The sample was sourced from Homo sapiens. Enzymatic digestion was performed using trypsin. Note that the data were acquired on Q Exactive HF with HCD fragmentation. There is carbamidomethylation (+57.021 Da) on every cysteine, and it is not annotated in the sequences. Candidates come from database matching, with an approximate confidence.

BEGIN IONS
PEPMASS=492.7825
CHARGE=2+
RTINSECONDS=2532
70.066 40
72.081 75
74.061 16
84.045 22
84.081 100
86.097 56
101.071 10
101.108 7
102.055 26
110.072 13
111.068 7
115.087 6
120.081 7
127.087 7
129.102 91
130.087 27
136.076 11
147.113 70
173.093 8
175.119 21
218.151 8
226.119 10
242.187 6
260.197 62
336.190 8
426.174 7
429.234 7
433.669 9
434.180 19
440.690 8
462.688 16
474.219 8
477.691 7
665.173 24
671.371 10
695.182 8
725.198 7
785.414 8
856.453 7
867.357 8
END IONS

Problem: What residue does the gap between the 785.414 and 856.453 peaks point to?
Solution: The gap amounts to 71.039; the matching residue is alanine (A) at residue mass 71.037.

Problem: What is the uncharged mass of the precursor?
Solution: Taking the proton mass 1.00728 off the m/z and then multiplying by 2 gives 983.550 Da.

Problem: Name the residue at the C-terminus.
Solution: K = lysine.

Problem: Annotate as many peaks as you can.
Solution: 84.045 (immonium Q-NH3); 84.081 (immonium K-NH3); 86.097 (immonium L/I); 101.071 (immonium Q); 101.108 (a1); 129.102 (y1-H2O); 130.087 (y1-NH3); 136.076 (immonium Y); 147.113 (y1); 218.151 (y2); 785.414 (y6); 856.453 (y7)

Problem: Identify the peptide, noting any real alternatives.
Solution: KAYYQLAK (confident)

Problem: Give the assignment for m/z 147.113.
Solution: That's y1 at m/z 147.113, in other words the last residue (K), charge 1+.

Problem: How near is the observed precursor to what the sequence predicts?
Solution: Calculation gives m/z 492.7793, hence an error of +6.5 ppm.

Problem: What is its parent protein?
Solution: DnaJ homolog subfamily A member 3, mitochondrial (DNAJA3, Q96EY1), residues 111 to 118.

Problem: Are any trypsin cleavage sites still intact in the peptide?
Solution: 1 altogether: after K1.